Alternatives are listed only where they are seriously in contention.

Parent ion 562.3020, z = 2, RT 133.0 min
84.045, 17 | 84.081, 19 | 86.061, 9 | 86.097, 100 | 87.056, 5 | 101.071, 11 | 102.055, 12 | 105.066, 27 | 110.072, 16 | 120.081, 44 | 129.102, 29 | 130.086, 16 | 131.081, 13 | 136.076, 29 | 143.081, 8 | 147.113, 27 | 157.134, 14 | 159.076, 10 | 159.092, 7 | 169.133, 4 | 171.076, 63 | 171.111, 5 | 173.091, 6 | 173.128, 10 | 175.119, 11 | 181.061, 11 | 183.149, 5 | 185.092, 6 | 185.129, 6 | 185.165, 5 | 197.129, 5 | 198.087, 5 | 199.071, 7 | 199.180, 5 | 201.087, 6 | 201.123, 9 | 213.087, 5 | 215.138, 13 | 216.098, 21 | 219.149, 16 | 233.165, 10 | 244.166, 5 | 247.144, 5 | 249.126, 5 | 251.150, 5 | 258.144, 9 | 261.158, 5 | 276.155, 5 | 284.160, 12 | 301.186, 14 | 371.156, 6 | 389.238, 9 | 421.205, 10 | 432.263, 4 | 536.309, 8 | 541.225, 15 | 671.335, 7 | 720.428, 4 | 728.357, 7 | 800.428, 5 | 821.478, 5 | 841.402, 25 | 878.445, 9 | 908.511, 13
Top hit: SQSTALFLEK 0.99
Chemical formula: C50H82N12O17
Error: -2.3 ppm
Intensity explained: 43%
Source protein: U3 small nucleolar ribonucleoprotein protein IMP3 (imp3, A0A2R8QAU3)
Residues: 72-81
Neutral mass: 1122.589 Da
Peak identities:
147.113: y1
276.155: y2
389.238: y3
536.309: y4
720.428: y6
821.478: y7
908.511: y8
216.098: b2
129.102: y1-H2O
130.086: y1-NH3
258.144: y2-H2O
198.087: b2-H2O
199.071: b2-NH3
84.045: immonium E-H2O
84.081: immonium K-NH3
86.097: immonium L/I
101.071: immonium Q
102.055: immonium E
120.081: immonium F

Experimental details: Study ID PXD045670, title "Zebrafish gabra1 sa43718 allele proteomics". Source species: Danio rerio. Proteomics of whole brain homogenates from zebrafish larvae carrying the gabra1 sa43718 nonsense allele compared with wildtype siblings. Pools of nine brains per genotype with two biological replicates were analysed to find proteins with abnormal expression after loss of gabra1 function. Sample details: material: whole brain homogenate. The protein sample was treated with trypsin for digestion. Source instrument: Q Exactive.